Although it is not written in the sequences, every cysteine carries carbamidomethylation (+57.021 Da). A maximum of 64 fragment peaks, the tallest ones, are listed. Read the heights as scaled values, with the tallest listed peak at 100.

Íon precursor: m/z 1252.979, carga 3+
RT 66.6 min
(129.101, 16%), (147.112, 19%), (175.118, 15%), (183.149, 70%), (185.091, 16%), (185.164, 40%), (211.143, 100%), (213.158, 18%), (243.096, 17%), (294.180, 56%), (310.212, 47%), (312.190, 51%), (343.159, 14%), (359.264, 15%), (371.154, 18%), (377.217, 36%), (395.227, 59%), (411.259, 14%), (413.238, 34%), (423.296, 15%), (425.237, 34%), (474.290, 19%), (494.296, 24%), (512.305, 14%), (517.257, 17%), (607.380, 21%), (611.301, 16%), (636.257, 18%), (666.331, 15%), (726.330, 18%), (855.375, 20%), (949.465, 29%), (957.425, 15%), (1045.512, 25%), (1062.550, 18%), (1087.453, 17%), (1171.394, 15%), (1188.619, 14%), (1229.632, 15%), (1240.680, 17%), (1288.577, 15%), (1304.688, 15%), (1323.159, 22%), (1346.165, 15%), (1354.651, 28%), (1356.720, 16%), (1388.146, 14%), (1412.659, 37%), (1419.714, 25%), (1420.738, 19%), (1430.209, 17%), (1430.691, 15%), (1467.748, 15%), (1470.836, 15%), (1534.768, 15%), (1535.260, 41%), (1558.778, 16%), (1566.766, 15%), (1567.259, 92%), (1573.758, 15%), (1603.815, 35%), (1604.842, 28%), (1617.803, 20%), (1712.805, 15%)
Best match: VLPLTTPLVDGEDESSSGASVVAIDNKIEQAM(+15.99)DLVK
Confidence: 90%
Competing matches: none in contention
PTMs: oxidation on M32 | Molecular formula: C161H270N40O60S | Bond coverage: 13 of 35 | From protein: TSC22 domain family protein 1 (TSC22D1, Q15714) | Species: Homo sapiens | Observed mass: 3755.915 Da | Order not shown by the fragments: V1-L2, T5-D10, G11-S15, S16-V22, A23-I24, N26-K27, E29-M32, L34-V35
Peaks accounted for: 147.112 y1, 359.264 y3, 474.290 y4, 949.465 y8, 1062.550 y9, 1304.688 y11, 1419.714 y12, 1603.815 y14, 1354.651 y26²⁺, 213.158 b2, 310.212 b3, 423.296 b4, 1566.766 b15, 129.101 y1-H2O, 1045.512 y9-NH3, 1240.680 y11-CH4SO, 607.380 b6-H2O, 185.164 a2, 294.180 internal-PLT-H2O, 312.190 internal-PLT, 343.159 internal-IDN, 411.259 internal-TPLV, 413.238 internal-PLTT, 425.237 internal-PLVD, 611.301 internal-PLVDGE

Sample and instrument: Species: Homo sapiens. Protein cleavage by trypsin. The fragmentation method was HCD.